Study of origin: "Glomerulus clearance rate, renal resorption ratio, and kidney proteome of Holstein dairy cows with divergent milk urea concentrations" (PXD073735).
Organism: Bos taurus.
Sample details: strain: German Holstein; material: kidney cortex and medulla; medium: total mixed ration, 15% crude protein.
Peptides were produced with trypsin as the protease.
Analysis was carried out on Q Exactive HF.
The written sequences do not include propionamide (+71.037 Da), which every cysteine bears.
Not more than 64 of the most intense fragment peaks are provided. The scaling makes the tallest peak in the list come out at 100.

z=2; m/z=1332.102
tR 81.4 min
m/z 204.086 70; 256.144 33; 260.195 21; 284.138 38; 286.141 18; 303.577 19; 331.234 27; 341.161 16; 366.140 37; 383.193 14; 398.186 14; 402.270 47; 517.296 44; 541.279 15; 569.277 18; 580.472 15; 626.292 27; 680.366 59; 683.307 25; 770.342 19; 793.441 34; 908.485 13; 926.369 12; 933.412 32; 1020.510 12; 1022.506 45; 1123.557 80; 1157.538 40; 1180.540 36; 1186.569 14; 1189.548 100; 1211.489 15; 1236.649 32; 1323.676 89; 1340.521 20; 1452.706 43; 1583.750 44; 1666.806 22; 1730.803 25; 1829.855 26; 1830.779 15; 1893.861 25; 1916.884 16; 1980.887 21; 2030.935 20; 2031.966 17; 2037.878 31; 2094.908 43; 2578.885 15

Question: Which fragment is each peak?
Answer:
256.144 internal-PW-CO
260.195 y2
284.138 internal-PW
286.141 b3
331.234 y3
341.161 internal-PWG
383.193 b4
402.270 y4
517.296 y5
541.279 a5
569.277 b5
626.292 b6
680.366 y6
683.307 b7
770.342 b8
793.441 y7
908.485 y8
933.412 b9
1022.506 y9
1123.557 y10
1157.538 y21-CH4SO 2+
1180.540 y21-H2O 2+
1189.548 y21 2+
1211.489 b11
1236.649 y11
1323.676 y12
1340.521 b12
1452.706 y13
1583.750 y14
1666.806 y15-CH4SO
1730.803 y15
1829.855 y16-CH4SO
1893.861 y16
1916.884 y17-CH4SO
1980.887 y17
2030.935 y19-CH4SO
2037.878 y18
2094.908 y19

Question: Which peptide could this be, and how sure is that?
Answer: VADPWGGSYM[Oxidation]MESLTNDIYDAALK
Confidence in the match: 90%
Other candidates: VADPWGGSYMM[Oxidation]ESLTNDIYDAALK (confidence 5%)

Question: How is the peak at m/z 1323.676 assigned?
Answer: The ion y12 accounts for m/z 1323.676: the last 12 residues (SLTNDIYDAALK), charge 1+.

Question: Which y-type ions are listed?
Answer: y2, y3, y4, y5, y6, y7, y8, y9, y10, y11, y12, y13, y14, y15, y16, y17, y18, y19 and y21.